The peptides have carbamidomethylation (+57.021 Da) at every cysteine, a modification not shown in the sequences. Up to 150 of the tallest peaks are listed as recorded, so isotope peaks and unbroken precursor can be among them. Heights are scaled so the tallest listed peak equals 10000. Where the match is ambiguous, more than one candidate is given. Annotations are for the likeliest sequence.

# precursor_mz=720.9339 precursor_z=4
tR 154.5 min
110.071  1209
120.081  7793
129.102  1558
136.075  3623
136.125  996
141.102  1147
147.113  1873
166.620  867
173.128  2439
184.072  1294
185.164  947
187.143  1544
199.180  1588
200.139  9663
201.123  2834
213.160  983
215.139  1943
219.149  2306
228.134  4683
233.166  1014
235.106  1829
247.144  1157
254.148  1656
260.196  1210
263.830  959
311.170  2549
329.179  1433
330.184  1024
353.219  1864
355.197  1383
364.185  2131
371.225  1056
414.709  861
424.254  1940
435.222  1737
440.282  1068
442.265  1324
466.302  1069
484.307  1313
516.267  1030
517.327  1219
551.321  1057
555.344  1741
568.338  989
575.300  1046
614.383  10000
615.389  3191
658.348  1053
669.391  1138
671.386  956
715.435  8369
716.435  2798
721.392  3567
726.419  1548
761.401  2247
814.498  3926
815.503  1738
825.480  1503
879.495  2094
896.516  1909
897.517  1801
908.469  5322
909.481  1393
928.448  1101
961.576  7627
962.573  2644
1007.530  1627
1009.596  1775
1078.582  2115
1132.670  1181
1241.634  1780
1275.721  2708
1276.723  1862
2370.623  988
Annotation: immonium F = 120.081; y1-H2O = 129.102; y1 = 147.113; int. VT-CO = 173.128; int. IV-CO = 185.164; int. IT-CO = 187.143; a2 = 200.139; int. VT = 201.123; int. IV = 213.160; int. IT = 215.139; int. FV-CO = 219.149; b2 = 228.134; int. FV = 247.144; y2 = 260.196; b3-H2O = 311.170; b3 = 329.179; int. PTGV = 355.197; int. IVGT = 371.225; b4-H2O = 424.254; b4 = 442.265; y5 = 517.327; b5 = 555.344; y6 = 614.383; y6 isotope = 615.389; b6 = 669.391; y7 = 715.435; y7 isotope = 716.435; b7 = 726.419; y8 = 814.498; y8 isotope = 815.503; b8 = 825.480; b9-NH3 = 879.495; b9 = 896.516; b9 isotope = 897.517; y9 = 961.576; y9 isotope = 962.573; b10 = 1009.596; y13 = 1275.721; y13 isotope = 1276.723
Matches:
#1 NITLLNGVAIIVGTIIGSGIFVTPTGVLK [near certain, 99%]
Monoisotopic mass: 2879.7100 Da
Precursor error: -1.2 ppm
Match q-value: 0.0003
Source protein: Large neutral amino acids transporter small subunit 1 (Slc7a5, Q9Z127)
Organism: Mus musculus
Observed mass: 2879.706 Da
Order not fixed by the main ion series: N1-I2, I11-I16, G17-I20, T25-V27

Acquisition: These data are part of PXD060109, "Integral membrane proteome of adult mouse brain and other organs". The sample material stems from Mus musculus. The sample: genotype: wild type; material: spleen; extract: integral membrane fraction (carbonate-extracted); time: adult. Digestion was done with trypsin.